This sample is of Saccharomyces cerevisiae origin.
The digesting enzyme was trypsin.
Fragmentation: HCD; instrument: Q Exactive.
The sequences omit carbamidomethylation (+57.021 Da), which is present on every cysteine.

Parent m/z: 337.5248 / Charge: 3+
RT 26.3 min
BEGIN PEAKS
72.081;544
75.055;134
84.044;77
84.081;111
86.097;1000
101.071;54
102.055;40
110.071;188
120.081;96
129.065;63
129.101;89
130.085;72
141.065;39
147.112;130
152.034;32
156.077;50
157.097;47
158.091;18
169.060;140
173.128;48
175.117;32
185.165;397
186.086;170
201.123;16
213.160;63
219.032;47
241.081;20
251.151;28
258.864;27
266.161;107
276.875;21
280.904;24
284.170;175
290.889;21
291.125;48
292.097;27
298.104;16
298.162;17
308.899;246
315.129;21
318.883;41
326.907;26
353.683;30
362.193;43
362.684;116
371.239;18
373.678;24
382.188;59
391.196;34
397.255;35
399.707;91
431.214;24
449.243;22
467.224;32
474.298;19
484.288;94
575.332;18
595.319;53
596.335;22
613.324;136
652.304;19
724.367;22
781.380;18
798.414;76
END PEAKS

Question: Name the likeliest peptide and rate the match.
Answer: LVGQESIHK
Probability correct: 99%

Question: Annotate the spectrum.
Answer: Imm-L/I at 86.097, Imm-V at 72.081, a2 at 185.165, Imm-H at 110.071, y2 at 284.170, internal GQ at 186.086, y5 at 613.324, y1 at 147.112, y6-NH3 2+ at 362.684, Imm-K-NH3 at 84.081, y2-H2O at 266.161, y4 at 484.288, y7 2+ at 399.707, y1-H2O at 129.101, Imm-E-H2O at 84.044, y7 at 798.414, y1-NH3 at 130.085, b2 at 213.160, Imm-Q at 101.071, y5-H2O at 595.319, internal SI-CO at 173.128, internal VG at 157.097, y6-H2O 2+ at 362.193, Imm-E at 102.055, y3 at 397.255, y7-NH3 2+ at 391.196, internal ESIH at 467.224, internal IH at 251.151, y8 2+ at 449.243, y6-NH3 at 724.367, internal GQE at 315.129, y7-NH3 at 781.380, internal GQ-CO at 158.091, y5-H2O 2+ at 298.162, internal SI at 201.123

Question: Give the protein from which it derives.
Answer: Polyol phosphate phosphatase PYP1 (PYP1, P53981), residues 112 to 120.